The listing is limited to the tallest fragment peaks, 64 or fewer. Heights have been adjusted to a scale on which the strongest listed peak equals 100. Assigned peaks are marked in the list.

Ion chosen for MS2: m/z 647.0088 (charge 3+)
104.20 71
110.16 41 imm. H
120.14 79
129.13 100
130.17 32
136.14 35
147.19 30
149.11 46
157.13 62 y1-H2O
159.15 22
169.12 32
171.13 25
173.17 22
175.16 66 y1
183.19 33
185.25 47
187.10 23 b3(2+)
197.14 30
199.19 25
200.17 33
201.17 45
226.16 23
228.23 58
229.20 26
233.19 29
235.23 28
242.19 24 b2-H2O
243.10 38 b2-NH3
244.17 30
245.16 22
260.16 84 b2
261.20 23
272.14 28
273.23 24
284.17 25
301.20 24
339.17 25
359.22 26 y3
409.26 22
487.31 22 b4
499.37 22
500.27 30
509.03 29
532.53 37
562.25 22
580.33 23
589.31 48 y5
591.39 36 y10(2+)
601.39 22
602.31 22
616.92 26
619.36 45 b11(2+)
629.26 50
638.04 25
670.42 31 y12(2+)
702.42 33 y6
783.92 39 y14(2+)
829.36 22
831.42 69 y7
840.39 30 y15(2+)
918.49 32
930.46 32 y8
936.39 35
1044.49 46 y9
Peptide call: MQLNITGHNVEITEALR
Confidence: firm, 99%
Not ruled out: none
Elemental formula: C82H139N25O27S
Calculated monoisotopic mass: 1937.9993 Da
Mass error: +2.7 ppm
Intensity explained: 35%
Order not fixed by the main ion series: M1-Q2, T6-G7, T13-E14, A15-L16

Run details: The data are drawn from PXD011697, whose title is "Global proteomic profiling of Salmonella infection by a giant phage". Sample organism: Salmonella phage SPN3US. Protease: trypsin. Note that the instrument was Orbitrap Fusion Lumos. The fragment scans are low resolution (about ±0.5 m/z).